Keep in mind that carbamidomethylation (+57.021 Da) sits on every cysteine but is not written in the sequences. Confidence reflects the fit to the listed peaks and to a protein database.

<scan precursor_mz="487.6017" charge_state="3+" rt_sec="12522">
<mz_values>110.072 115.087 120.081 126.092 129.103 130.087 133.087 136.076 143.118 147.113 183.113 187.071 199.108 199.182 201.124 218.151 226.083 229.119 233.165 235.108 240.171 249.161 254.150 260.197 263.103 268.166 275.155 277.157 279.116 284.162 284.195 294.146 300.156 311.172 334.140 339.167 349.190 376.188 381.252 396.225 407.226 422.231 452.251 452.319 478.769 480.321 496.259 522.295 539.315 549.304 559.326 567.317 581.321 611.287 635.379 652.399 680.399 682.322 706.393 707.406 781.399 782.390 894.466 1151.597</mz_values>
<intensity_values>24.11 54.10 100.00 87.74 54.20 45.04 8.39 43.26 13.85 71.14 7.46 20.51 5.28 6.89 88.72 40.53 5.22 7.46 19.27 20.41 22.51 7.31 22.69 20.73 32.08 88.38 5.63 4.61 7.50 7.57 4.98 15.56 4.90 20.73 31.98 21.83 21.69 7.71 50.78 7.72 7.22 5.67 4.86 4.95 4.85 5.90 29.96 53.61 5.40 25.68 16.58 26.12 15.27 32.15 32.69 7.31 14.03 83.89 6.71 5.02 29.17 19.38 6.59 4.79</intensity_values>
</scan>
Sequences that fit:
* EGIPK[Acetyl]LVADFMAK: 0.65
* [Acetyl]-EGIPKLVADFMAK: 0.30
The doubt is over which residue is modified.
Source protein: All-trans-retinol dehydrogenase [NAD(+)] ADH1B (ADH1B, P00325) | Position in protein: 327-339 | Protein's organism: Homo sapiens
Labelled peaks (top candidate):
| m/z | ion |
|---|---|
| 147.113 | y1 |
| 218.151 | y2 |
| 349.190 | y3 |
| 496.259 | y4 |
| 611.287 | y5 |
| 682.322 | y6 |
| 781.399 | y7 |
| 581.321 | y10++ |
| 187.071 | b2 |
| 300.156 | b3 |
| 567.317 | b5 |
| 284.162 | b5++ |
| 680.399 | b6 |
| 129.103 | y1-H2O |
| 130.087 | y1-NH3 |
| 201.124 | y2-NH3 |
| 549.304 | b5-H2O |
| 275.155 | b5-H2O++ |
| 652.399 | a6 |
| 235.108 | internal-DF-CO |
| 240.171 | internal-PK[Acetyl]-CO |
| 263.103 | internal-DF |
| 268.166 | internal-PK[Acetyl] |
| 279.116 | internal-FM |
| 284.195 | internal-K[Acetyl]L |
| 334.140 | internal-ADF |
| 381.252 | internal-IPK[Acetyl] |
| 480.321 | internal-PK[Acetyl]LV |
| 120.081 | imm. F |
| 126.092 | imm. K(ac)-NH3 |
| 143.118 | imm. K(ac) |

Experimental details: Biological source: Homo sapiens. Recorded for this sample: method: Q Exactive, LC-MS/MS. For digestion, trypsin was used. Fragmentation was done with HCD.